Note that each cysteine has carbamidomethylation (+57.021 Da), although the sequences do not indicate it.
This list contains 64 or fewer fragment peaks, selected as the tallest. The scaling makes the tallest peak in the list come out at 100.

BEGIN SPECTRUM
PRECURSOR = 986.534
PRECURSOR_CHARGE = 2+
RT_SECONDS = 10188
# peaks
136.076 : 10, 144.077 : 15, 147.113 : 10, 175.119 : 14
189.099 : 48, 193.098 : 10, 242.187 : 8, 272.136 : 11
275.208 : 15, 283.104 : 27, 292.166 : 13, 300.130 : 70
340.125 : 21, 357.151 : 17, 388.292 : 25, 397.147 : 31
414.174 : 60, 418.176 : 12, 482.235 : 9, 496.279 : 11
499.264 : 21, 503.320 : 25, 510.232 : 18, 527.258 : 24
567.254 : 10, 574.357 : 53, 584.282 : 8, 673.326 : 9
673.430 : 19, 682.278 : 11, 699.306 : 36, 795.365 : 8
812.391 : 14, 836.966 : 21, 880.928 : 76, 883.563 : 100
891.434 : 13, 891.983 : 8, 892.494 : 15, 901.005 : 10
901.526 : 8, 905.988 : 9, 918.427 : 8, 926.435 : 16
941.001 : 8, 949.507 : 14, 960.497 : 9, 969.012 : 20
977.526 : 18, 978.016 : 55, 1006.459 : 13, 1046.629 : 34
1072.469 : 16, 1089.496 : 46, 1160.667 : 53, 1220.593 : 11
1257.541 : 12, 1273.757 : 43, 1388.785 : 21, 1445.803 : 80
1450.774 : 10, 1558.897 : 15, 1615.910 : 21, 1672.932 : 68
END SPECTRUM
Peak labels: none made
Sequences that fit: unassigned
Neutral mass: 1971.053 Da

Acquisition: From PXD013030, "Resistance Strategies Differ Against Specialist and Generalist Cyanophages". Sample conditions: organism: Synechococcus; treatment: cyanophage infection. Proteolysis was carried out with trypsin. The fragmentation method was HCD, and the measurements were made on Q Exactive.